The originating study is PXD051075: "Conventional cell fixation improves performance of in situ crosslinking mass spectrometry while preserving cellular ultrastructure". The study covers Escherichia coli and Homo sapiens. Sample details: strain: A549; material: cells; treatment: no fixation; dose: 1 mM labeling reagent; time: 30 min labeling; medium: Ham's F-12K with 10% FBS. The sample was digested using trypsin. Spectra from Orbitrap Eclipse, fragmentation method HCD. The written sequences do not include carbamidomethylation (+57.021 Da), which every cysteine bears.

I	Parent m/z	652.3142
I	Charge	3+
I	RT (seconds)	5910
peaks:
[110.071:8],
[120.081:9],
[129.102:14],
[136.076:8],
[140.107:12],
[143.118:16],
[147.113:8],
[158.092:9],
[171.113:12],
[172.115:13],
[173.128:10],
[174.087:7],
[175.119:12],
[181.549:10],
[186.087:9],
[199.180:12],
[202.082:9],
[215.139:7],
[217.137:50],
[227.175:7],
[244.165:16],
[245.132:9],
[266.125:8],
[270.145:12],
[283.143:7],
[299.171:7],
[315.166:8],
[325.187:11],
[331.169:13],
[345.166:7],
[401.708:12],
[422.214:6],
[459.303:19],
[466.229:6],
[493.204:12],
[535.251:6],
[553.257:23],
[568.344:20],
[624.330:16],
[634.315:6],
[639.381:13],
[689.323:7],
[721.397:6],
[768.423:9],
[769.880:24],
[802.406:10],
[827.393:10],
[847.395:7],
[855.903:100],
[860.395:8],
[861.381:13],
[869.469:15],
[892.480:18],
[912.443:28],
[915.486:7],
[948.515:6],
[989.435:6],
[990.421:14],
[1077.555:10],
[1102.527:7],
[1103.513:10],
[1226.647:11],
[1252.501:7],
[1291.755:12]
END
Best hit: MLGN[Deamidated]GRLEAMCFDGVKR [90%]
Molecular formula: C81H135N25O25S3 | Precursor mass error: -0.8 ppm | Explained intensity: 34% | Species: Homo sapiens | Neutral mass: 1953.921 Da
Peak annotations: 120.081 immonium F, 158.092 y1-NH3, 175.119 y1, 217.137 a2, 245.132 b2, 459.303 y4, 721.397 y6, 769.880 y13++, 827.393 y14++, 847.395 y15-NH3++, 855.903 y15++, 912.443 y16++